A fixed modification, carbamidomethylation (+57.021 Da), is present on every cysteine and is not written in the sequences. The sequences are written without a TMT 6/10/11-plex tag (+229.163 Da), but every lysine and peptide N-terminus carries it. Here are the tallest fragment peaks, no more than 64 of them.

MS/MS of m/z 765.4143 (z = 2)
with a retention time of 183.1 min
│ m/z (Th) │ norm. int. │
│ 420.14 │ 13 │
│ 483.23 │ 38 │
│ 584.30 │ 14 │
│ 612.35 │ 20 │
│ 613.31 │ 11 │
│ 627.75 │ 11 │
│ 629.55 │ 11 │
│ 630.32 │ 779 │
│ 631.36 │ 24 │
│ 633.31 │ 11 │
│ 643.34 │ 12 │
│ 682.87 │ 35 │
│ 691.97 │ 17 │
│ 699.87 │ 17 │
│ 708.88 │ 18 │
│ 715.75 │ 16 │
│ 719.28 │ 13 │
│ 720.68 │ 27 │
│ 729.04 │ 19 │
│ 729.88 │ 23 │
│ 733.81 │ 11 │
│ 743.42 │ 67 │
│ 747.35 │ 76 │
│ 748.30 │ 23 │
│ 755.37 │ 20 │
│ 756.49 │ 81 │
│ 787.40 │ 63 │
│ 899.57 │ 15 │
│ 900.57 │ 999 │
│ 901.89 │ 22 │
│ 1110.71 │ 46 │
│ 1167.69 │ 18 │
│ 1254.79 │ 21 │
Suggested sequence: VTEEVIPLGSQE (90%)
Molecular formula: C64[13C]4H113N14[15N]O24
Monoisotopic mass: 1528.8187 Da
Precursor error: -3.1 ppm
Bonds covered: 5 of 11
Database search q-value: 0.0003
Species: Rattus norvegicus
Cleavage: one end was not made by the enzyme
Stretches of unproven order: V1-V5, P7-L8, Q11-E12
Fragment ions:
y6: 630.32
y7: 743.42
b5: 787.40
b6: 900.57
b8: 1110.71
b9: 1167.69
b10: 1254.79
y6-H2O: 612.35
prec-H2O++: 756.49
y6 iso1: 631.36

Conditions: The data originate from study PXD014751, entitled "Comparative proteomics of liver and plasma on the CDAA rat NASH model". Species of origin: Rattus norvegicus. Sample details: strain: Han Wistar (RjHan:WI); time: 12 weeks on diet; diet: CDAA and CSAA animals mixed in one TMT plex. Protein digestion was performed with trypsin. Fragmentation by CID; spectra measured on Orbitrap Fusion Lumos. Fragment masses are of low resolution, good to about 0.5 m/z.